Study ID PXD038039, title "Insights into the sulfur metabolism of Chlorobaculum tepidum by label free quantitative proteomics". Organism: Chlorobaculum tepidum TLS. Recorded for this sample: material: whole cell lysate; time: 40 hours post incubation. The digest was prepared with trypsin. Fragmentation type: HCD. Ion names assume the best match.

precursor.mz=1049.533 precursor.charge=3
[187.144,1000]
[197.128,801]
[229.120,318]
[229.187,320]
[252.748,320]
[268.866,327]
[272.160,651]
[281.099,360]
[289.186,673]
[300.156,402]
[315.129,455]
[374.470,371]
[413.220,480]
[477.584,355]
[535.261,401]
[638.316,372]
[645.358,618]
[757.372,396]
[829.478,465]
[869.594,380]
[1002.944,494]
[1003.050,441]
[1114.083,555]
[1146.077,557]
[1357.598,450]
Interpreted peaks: {"y3": 289.186, "y7": 645.358, "y9": 829.478, "y22++": 1146.077, "b3": 272.160, "b7": 757.372, "y22-CH4SO++": 1114.083, "b2-H2O": 197.128, "a2": 187.144, "internal ID": 229.120, "internal LGE": 300.156, "internal GEQ": 315.129}
Call: TLGEQIDVPVFSIEEQDAM[Oxidation]KAALGGLEAAK (confidence 60%)